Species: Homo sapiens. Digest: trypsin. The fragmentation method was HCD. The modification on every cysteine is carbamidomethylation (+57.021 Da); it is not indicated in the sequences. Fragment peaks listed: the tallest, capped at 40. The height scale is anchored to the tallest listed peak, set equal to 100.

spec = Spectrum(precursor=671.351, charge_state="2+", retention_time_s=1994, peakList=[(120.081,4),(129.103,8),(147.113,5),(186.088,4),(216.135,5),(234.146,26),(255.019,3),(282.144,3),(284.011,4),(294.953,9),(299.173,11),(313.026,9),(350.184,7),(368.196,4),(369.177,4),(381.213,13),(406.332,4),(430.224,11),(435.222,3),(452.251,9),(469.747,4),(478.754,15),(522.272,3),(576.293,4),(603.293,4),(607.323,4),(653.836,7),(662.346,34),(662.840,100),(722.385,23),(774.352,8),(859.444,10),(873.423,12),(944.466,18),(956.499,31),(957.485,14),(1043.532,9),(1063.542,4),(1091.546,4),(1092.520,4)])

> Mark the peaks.
147.113: y1 +K, 234.146: y2 +S, 381.213: y3 +F, 452.251: y4 +A, 722.385: y7 +GNV, 859.444: y8 +H, 430.224: y8^2+, 956.499: y9 +P, 478.754: y9^2+, 1043.532: y10 +S, 522.272: y10^2+, 607.323: y12^2+ +GL, 186.088: b2 +QG, 299.173: b3 +L, 129.103: y1-H2O, 216.135: y2-H2O, 435.222: y4-NH3, 469.747: y9-H2O^2+, 282.144: b3-NH3, 368.196: b4-H2O, 369.177: b4-NH3, 603.293: b6-NH3, 774.352: b8-NH3, 873.423: b9-NH3, 944.466: b10-NH3, 662.346: precursor-H2O^2+, 662.840: precursor-NH3^2+, 576.293: int PHGNVA, 120.081: immonium F

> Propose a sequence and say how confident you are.
QGLSPHGNVAFSK 99%